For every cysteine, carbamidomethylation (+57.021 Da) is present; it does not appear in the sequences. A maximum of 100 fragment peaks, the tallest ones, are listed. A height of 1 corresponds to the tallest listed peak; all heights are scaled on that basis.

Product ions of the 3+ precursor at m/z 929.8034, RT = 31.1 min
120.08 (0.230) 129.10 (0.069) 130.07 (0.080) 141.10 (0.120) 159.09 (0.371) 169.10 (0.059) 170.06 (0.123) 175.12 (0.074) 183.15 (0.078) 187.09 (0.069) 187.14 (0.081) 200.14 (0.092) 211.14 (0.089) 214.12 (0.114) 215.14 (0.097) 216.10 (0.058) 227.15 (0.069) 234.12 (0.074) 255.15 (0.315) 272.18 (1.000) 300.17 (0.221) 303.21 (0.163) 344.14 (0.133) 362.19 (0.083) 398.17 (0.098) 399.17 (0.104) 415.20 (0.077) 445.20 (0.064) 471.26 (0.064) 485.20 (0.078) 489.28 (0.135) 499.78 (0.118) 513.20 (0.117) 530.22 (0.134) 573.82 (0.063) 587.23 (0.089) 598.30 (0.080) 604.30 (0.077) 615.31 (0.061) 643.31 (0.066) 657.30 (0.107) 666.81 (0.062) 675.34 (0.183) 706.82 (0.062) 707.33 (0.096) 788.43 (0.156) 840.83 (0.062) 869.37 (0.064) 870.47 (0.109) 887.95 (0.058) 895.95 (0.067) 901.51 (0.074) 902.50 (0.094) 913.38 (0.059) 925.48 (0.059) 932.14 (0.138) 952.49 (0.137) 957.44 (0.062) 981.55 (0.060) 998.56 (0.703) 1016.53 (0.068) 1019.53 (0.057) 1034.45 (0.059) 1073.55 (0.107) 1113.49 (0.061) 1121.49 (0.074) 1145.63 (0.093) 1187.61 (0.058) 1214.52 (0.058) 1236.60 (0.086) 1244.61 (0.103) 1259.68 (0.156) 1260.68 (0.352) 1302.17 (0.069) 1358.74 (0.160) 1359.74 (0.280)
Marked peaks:
303.21,y2 +RK
489.28,y4 +AD
604.30,y5 +D
675.34,y6 +A
788.43,y7 +I
901.51,y8 +I
998.56,y9 +P
499.78,y9(2+)
1145.63,y10 +F
1259.68,y11 +N
1358.74,y12 +V
1244.61,y22(2+)
300.17,b2 +WI
415.20,b3 +D
530.22,b4 +D
643.31,b5 +I
129.10,y1-H2O
869.37,b7-NH3
272.18,a2
615.31,a5
183.15,internal PI-CO
211.14,internal PI
214.12,internal VN
216.10,internal NT
344.14,internal IDD
445.20,internal TQNT
120.08,imm F
159.09,imm W
Proposed peptide: WIDDINETQNTVVNFPIIADADRK [medium, 70%] or WIDDINETQNTVVNFPILADADRK [very low, 30%]
The I/L forms fit the peaks equally well.
Measured neutral mass: 2786.388 Da

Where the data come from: Recorded for this sample: material: biological traces on historical clothing; extract: SDS-PAGE single band, trypsin digest. Enzyme used for proteolysis: trypsin. MS/MS acquired on Orbitrap Astral.